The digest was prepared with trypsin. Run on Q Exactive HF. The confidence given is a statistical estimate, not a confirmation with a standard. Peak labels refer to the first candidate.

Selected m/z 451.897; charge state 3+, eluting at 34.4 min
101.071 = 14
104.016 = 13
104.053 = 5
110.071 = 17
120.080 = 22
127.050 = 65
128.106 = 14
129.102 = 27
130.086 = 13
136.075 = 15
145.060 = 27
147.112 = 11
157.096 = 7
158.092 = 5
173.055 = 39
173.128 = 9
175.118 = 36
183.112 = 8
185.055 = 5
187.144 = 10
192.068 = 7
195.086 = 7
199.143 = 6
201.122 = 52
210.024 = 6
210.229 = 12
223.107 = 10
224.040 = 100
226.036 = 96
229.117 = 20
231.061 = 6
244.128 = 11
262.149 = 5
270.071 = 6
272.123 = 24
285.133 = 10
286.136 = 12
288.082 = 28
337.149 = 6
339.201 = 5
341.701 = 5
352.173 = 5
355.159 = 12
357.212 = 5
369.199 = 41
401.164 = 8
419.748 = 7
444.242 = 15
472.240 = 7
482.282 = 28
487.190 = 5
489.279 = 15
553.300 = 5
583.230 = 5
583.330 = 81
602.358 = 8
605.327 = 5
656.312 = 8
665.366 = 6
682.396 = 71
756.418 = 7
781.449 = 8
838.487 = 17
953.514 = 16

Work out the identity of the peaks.
  110.071 immonium H
  145.060 a2
  158.092 y1-NH3
  173.055 b2
  175.118 y1
  270.071 b3-H2O
  272.123 int(DGV)
  286.136 int(LDG)
  288.082 b3
  341.701 y6(2+)
  352.173 y3-NH3
  357.212 int(GVVT)
  369.199 y3
  401.164 b4
  419.748 y8(2+)
  482.282 y4
  583.330 y5
  665.366 y6-NH3
  682.396 y6
  838.487 y8
  953.514 y9

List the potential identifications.
GDDLDGVVTLGHR
Match probability: 99%

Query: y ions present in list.
y1, y3, y4, y5, y6, y8 and y9.

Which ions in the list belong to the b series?
b2, b3 and b4.

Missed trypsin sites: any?
None were missed.

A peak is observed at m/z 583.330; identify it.
It is y5 at m/z 583.330: the last 5 residues (TLGHR), charge 1+.